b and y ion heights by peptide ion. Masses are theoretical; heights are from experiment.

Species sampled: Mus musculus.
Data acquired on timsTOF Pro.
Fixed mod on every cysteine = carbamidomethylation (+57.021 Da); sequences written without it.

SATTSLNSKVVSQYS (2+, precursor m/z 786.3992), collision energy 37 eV
m=361.172 i=855 b4
m=397.172 i=567 y3
m=448.204 i=536 b5
m=484.204 i=1000 y4
m=561.288 i=516 b6
m=583.272 i=330 y5
m=675.331 i=402 b7
m=682.341 i=381 y6
m=762.363 i=258 b8
m=810.436 i=516 y7
m=890.458 i=402 b9
m=897.468 i=227 y8
m=989.526 i=144 b10
m=1011.511 i=268 y9
m=1088.595 i=402 b11

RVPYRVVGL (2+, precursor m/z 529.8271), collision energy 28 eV
m=516.293 i=184 b4
m=543.361 i=223 y5
m=672.394 i=257 b5
m=706.425 i=529 y6
m=771.462 i=219 b6
m=803.477 i=1000 y7
m=870.531 i=364 b7
m=902.546 i=252 y8

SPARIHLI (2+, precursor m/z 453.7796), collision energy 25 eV
m=382.245 i=190 y3
m=412.230 i=330 b4
m=495.329 i=195 y4
m=525.314 i=247 b5
m=651.430 i=124 y5
m=662.373 i=1000 b6
m=722.467 i=250 y6
m=775.457 i=124 b7
m=819.520 i=41 y7

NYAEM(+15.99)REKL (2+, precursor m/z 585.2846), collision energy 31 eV
m=349.151 i=384 b3
m=389.239 i=139 y3
m=478.193 i=316 b4
m=545.341 i=102 y4
m=625.229 i=124 b5
m=692.376 i=418 y5
m=781.330 i=28 b6
m=821.419 i=399 y6
m=892.456 i=1000 y7
m=910.372 i=347 b7
m=1038.467 i=81 b8
m=1055.519 i=37 y8

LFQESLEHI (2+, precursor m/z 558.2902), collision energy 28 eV
m=389.218 i=899 b3
m=398.203 i=753 y3
m=511.287 i=506 y4
m=518.261 i=899 b4
m=598.320 i=247 y5
m=727.362 i=730 y6
m=855.421 i=1000 y7
m=1002.489 i=393 y8

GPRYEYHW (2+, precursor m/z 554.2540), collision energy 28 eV
m=311.183 i=301 b3
m=342.156 i=291 y2
m=505.219 i=345 y3
m=603.289 i=350 b5
m=766.352 i=1000 b6
m=797.325 i=286 y5
m=903.411 i=330 b7

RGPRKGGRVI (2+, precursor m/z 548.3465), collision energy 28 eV
m=387.271 i=375 y3
m=467.284 i=450 b4
m=501.314 i=1000 y5
m=595.379 i=542 b5
m=629.409 i=458 y6
m=652.400 i=417 b6
m=709.422 i=442 b7
m=785.510 i=258 y7
m=865.523 i=417 b8
m=882.563 i=392 y8
m=939.585 i=575 y9

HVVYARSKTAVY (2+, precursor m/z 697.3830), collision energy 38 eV
m=336.203 i=388 b3
m=499.266 i=306 b4
m=570.303 i=529 b5
m=824.462 i=624 y7
m=895.500 i=1000 y8
m=1042.579 i=553 b9
m=1058.563 i=847 y9

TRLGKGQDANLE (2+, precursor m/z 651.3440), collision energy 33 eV
m=371.240 i=1000 b3
m=556.357 i=900 b5
m=613.378 i=150 b6
m=741.437 i=383 b7
m=856.464 i=533 b8
m=874.427 i=917 y8
m=927.501 i=800 b9
m=1041.544 i=700 b10

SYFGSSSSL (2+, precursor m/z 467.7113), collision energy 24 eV
m=306.166 i=548 y3
m=398.171 i=881 b3
m=455.193 i=489 b4
m=480.230 i=348 y5
m=537.251 i=637 y6
m=542.225 i=333 b5
m=684.320 i=844 y7
m=716.289 i=326 b7
m=803.321 i=1000 b8
m=847.383 i=363 y8

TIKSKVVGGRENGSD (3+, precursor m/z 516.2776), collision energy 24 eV
m=343.234 i=698 b3
m=378.753 i=647 b7++
m=445.702 i=496 y9++
m=495.236 i=388 y10++
m=513.825 i=439 b10++
m=558.361 i=518 b5
m=602.799 i=856 y12++
m=635.367 i=576 b12++
m=657.429 i=187 b6
m=663.878 i=417 b13++
m=666.847 i=1000 y13++
m=677.285 i=410 y6
m=707.394 i=604 b14++
m=723.389 i=460 y14++
m=734.306 i=309 y7
m=756.498 i=425 b7
m=791.328 i=690 y8
m=890.396 i=281 y9
m=989.465 i=187 y10